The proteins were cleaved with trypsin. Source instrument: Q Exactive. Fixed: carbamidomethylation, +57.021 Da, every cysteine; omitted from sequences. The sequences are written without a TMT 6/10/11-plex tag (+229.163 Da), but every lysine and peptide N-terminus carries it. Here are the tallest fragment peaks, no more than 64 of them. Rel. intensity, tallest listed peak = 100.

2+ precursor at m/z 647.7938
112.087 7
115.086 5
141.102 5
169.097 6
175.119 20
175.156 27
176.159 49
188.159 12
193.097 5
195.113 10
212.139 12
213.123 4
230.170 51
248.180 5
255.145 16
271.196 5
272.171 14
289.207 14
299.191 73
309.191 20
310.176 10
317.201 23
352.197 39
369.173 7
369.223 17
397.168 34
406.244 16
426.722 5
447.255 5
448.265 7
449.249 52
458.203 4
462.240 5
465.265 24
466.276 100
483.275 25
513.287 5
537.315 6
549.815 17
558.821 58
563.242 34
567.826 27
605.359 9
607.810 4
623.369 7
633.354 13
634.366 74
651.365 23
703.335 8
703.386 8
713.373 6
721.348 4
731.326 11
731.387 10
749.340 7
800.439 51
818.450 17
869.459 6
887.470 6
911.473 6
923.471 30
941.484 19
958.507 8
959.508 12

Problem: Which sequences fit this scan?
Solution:
1) S(ph)PS(ph)PAPPPR, probability 99%

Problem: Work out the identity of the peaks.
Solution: Imm-R-NH3 112.087, y1 175.119, intact tag 230.170, y2-NH3 255.145, y2 272.171, y3-NH3 352.197, a1 369.173, y3 369.223, b1 397.168, y4-H2O 448.265, y4-NH3 449.249, y4 466.276, y5 537.315, b3-H3PO4 563.242, y6 634.366, y7-H3PO4 703.386, b5-H3PO4 731.326, y8-H3PO4 800.439